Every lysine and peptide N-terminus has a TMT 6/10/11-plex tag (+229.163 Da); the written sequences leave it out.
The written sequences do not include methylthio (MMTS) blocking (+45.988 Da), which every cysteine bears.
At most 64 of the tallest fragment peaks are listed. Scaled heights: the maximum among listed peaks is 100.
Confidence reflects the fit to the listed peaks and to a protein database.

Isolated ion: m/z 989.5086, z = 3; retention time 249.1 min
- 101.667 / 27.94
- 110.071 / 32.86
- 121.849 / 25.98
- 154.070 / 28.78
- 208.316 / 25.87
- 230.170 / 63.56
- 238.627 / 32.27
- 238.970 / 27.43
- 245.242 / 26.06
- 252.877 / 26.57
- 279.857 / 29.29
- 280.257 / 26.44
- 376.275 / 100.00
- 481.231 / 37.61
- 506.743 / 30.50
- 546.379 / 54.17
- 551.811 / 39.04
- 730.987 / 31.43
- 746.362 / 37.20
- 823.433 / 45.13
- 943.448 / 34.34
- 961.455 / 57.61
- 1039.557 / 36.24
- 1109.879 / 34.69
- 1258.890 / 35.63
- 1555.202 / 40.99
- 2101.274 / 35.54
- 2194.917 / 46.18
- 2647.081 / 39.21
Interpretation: WNTDNTLGTEIAIEDQICQGLK
Confidence: toss-up
Precursor neutral mass: 2965.504 Da
Matched peaks:
  376.275 y1 +K
  546.379 y3 +GL
  823.433 y5 +CQ
  746.362 b4
  961.455 b6 +NT
  943.448 b6-H2O
  230.170 whole tag

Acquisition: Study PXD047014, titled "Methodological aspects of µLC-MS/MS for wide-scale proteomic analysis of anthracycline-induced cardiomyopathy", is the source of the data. The sample derives from Oryctolagus cuniculus. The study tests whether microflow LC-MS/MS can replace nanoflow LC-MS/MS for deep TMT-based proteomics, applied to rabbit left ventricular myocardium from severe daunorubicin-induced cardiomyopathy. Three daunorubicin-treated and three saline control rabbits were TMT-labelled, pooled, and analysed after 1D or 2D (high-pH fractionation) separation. Digested with trypsin. For these measurements the instrument was Q Exactive and fragmentation was done by HCD.